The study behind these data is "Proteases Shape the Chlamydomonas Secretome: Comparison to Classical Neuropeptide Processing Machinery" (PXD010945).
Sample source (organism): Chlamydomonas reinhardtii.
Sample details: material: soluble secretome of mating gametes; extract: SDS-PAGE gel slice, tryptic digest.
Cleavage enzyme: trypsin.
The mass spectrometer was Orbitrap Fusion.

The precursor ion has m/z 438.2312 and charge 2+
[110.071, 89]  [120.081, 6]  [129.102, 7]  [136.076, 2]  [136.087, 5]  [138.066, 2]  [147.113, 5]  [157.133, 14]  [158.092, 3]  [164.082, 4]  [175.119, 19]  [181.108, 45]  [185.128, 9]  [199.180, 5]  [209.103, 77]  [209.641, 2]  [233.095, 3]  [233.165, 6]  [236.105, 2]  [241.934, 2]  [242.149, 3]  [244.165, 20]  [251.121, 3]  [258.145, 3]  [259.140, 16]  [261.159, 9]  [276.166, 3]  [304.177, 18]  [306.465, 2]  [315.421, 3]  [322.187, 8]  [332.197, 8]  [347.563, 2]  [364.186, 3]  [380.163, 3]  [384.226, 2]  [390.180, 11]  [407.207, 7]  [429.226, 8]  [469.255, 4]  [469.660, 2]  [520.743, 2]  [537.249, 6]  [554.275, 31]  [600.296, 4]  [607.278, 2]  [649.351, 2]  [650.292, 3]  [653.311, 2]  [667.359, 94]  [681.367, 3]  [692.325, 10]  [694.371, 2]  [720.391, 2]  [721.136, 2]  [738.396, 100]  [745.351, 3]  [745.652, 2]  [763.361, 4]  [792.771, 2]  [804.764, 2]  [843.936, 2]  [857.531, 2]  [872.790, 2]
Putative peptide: HAIFMTR, confident
Mods: none | Elemental formula: C39H62N12O9S | Theoretical neutral mass: 874.4483 Da | Precursor error: -0.6 ppm | Backbone bonds with an ion: 6 of 6 | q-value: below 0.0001 | Species: Chlamydomonas reinhardtii | Observed mass: 874.448 Da | Order not fixed by the main ion series: none
Assigned peaks:
ion	m/z
immonium H	110.071
immonium F	120.081
internal AI-CO	157.133
y1-NH3	158.092
y1	175.119
a2	181.108
internal AI	185.128
b2	209.103
internal MT	233.095
internal IF-CO	233.165
y2-NH3	259.140
internal IF	261.159
y2	276.166
b3-H2O	304.177
b3	322.187
internal AIF	332.197
internal FMT	380.163
y3-NH3	390.180
y3	407.207
p-H2O 2+	429.226
b4	469.255
y4-NH3	537.249
y4	554.275
b5	600.296
y5-H2O	649.351
y5	667.359
y6-H2O	720.391
y6	738.396